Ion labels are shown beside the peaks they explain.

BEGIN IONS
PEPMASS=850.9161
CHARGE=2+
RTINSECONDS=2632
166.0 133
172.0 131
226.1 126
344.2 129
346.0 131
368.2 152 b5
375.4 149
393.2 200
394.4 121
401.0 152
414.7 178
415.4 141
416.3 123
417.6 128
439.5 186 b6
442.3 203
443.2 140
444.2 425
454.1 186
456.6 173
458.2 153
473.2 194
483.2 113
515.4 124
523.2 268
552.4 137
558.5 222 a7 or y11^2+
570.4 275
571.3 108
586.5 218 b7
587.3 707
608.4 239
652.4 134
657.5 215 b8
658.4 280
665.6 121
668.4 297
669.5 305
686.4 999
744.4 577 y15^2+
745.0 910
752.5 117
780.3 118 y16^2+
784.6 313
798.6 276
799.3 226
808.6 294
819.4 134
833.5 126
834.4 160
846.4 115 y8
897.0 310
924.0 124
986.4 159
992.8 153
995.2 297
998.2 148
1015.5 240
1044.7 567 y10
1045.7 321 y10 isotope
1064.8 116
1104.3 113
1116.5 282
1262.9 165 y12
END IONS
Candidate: AAAPGAFAPTSGAEETPR
Confidence: good, 90%
Close rivals: none found
Chemical formula: C73H113N21O26; Matched intensity: 19%; Bonds covered: 7 of 17; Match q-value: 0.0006; Order taken from the database: P4-G5, P9-T10, S11-R18

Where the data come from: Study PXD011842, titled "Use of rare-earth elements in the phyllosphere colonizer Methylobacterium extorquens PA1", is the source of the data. Species of origin: Methylorubrum extorquens PA1. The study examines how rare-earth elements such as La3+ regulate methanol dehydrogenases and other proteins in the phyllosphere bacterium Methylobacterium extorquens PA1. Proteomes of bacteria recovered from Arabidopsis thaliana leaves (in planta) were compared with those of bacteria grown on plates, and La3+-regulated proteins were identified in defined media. The sample: strain: PA1; material: bacterial cells. Proteins were proteolysed with trypsin. Note that the data were acquired on Orbitrap Fusion with HCD fragmentation. Fragments were measured at unit resolution, so match them within 0.5 m/z.